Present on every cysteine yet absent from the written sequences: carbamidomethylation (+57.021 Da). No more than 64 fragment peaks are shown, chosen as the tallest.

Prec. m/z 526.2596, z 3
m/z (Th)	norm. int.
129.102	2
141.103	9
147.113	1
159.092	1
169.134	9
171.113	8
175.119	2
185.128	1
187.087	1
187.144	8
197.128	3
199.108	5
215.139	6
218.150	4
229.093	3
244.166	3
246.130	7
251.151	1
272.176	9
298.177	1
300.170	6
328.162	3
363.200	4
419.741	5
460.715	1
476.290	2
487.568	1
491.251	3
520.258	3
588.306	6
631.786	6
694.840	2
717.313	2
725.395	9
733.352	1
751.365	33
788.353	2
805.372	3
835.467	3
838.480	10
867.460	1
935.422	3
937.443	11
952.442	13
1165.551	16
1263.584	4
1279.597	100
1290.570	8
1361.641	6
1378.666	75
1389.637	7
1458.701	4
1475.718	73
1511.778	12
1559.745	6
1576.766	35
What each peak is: 175.119 y(1)+ +R; 491.251 y(3)+ +CR; 246.130 y(3)++; 805.372 y(7)+; 952.442 y(8)+ +F; 1165.551 y(10)+ +NV; 1279.597 y(11)+ +N; 1378.666 y(12)+ +V; 1475.718 y(13)+ +P; 199.108 b(2)+ +TP; 298.177 b(3)+ +V; 717.313 y(6)-NH3+; 788.353 y(7)-NH3+; 935.422 y(8)-NH3+; 631.786 y(11)-NH3++; 1361.641 y(12)-NH3+; 1458.701 y(13)-NH3+; 171.113 a(2)+; 520.258 precursor-H2O+++; 1576.766 precursor+; 169.134 internal-PV-CO; 197.128 internal-PV; 229.093 internal-NN; 328.162 internal-VNN
Call: TPVNNVFAAGDCRR [99%]
Backbone bonds with an ion: 8 of 13
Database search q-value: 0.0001
From protein: glutamate synthase (NADH) (LOC113502498, A0A7E5WIC2)
Position in protein: 1997-2010
Organism: Trichoplusia ni
Residues whose order the peaks leave open: N5-V6, A8-D11, C12-R13

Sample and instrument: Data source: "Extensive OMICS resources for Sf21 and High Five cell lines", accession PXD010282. Organisms in this study: Spodoptera frugiperda and Trichoplusia ni. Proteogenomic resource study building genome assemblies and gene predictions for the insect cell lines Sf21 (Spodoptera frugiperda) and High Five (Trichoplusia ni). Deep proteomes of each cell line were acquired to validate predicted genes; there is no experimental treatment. Sample conditions: strain: High Five; material: cells; extract: tryptic peptides, high pH reversed-phase prefractionated; method: MaxQuant Andromeda peak list, HCD FTMS. The protease used was trypsin. Fragment m/z values are singly charged equivalents where a charge could be assigned, and as recorded otherwise.